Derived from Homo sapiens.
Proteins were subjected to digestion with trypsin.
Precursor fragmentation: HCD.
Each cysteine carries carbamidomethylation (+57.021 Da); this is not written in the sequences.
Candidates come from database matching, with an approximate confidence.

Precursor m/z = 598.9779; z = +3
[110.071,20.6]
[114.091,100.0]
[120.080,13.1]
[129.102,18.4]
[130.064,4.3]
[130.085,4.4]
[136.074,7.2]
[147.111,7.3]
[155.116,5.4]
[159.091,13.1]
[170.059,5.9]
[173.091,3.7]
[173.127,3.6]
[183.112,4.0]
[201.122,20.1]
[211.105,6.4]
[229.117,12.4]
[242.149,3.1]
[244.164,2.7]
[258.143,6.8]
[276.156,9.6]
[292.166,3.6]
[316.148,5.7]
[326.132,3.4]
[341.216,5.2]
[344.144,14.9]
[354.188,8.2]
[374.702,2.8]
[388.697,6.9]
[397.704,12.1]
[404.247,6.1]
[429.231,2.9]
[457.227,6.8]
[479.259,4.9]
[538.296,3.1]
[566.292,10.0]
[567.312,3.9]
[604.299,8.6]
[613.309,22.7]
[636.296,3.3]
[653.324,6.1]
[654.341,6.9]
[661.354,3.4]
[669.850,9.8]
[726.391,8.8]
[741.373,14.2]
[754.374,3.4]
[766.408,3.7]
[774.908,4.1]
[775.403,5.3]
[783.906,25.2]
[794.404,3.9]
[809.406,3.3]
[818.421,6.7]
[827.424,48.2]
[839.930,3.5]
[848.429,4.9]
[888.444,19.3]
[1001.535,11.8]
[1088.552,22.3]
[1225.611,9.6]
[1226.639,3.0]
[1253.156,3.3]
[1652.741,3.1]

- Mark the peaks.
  {"y1 +K": 147.111, "y2 +E": 276.156, "y3 +K": 404.247, "y4 +Y": 567.312, "y5 +S": 654.341, "y6 +S": 741.373, "y7 +F": 888.444, "y8 +I": 1001.535, "y9 +S": 1088.552, "y10 +H": 1225.611, "y10²⁺": 613.309, "y11²⁺ +L": 669.850, "y12²⁺ +I": 726.391, "y13²⁺ +D": 783.906, "y14²⁺ +S": 827.424, "b2 +(ac)-VS": 229.117, "b3 +D": 344.144, "b4 +I": 457.227, "b6²⁺ +LH": 354.188, "b7 +S": 794.404, "b7²⁺": 397.704, "y1-H2O": 129.102, "y1-NH3": 130.085, "y2-H2O": 258.143, "y10-H2O²⁺": 604.299, "y13-H2O²⁺": 774.908, "y13-NH3²⁺": 775.403, "y14-H2O²⁺": 818.421, "b2-H2O": 211.105, "b3-H2O": 326.132, "b7-H2O²⁺": 388.697, "a1": 114.091, "a2": 201.122, "a3": 316.148, "a4": 429.231, "a7": 766.408, "internal-YK": 292.166, "internal-DILH": 479.259, "immonium H": 110.071, "immonium F": 120.080, "immonium Y": 136.074}

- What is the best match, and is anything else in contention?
  (ac)-VSDILHSIFSSYKEK
Probability: 0.99